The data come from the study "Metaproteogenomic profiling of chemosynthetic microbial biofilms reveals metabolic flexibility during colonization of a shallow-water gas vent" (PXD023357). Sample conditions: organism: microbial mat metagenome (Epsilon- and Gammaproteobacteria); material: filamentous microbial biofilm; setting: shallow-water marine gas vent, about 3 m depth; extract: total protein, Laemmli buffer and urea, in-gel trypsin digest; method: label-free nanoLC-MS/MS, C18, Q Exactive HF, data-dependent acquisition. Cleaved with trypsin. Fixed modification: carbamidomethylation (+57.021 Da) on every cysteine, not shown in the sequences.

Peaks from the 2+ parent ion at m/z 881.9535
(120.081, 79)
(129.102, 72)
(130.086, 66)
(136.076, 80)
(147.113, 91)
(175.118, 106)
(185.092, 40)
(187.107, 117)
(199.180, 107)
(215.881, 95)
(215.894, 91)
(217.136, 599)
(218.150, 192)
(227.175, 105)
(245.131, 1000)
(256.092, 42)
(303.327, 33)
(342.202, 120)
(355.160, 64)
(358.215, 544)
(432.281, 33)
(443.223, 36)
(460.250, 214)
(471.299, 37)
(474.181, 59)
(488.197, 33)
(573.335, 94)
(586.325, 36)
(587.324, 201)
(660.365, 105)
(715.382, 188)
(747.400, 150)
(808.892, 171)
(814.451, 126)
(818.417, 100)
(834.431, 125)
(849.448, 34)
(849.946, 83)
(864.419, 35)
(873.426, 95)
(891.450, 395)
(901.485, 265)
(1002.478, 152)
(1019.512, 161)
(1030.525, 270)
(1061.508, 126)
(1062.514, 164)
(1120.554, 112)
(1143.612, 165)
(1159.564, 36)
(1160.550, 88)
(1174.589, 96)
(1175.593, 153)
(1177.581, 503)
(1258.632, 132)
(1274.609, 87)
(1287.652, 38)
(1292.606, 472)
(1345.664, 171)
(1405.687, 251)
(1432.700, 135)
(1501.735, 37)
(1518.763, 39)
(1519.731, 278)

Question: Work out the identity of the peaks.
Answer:
245.13: b2
217.14: a2
358.22: b3
1177.58: y12
1292.61: y13
891.45: y9
1405.69: y14
460.25: y4
218.15: y2
1019.51: y10
1002.48: y10-17
747.40: y7
834.43: y8
342.20: internal-ILD
1120.55: y11
199.18: internal-LI-28
660.37: y6
227.18: internal-LI
573.34: y5
147.11: y1
1160.55: y12-17
129.10: y1-18
130.09: y1-17
1518.76: y15
1501.74: y15-17
471.30: b4
1159.56: y12-18
443.22: y4-17
586.33: b5

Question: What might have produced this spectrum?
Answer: MLILDGTQGSSSINQAK
Match probability: 99%
Alternative assignments: n/a

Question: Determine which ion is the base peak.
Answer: The peak at m/z 245.131 comes from b2, that is, the first 2 residues (ML), charge 1+.

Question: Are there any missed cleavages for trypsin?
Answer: There are none.

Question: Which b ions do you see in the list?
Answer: b2, b3, b4 and b5.